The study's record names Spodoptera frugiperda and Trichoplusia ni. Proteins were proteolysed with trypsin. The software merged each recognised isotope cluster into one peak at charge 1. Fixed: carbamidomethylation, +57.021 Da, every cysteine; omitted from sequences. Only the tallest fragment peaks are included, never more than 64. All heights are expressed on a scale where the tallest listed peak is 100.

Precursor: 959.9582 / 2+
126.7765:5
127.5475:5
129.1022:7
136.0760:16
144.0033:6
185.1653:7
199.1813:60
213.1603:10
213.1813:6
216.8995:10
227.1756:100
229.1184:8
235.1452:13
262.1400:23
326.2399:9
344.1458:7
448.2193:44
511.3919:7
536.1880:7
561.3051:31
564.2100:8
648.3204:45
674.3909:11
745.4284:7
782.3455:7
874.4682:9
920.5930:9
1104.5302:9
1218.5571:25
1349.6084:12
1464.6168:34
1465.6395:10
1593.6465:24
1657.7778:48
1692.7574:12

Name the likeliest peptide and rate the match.
ILVEDMNDDEALLWDK [99%]

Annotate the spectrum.
129.1022: y1-H2O; 185.1653: internal-LV-CO; 199.1813: a2; 213.1603: internal-LV; 227.1756: b2; 229.1184: internal-VE; 262.1400: y2; 326.2399: b3; 344.1458: internal-VED; 448.2193: y3; 561.3051: y4; 674.3909: y5; 745.4284: y6; 874.4682: y7; 1104.5302: y9; 1218.5571: y10; 1349.6084: y11; 1464.6168: y12; 1593.6465: y13; 1657.7778: b14; 1692.7574: y14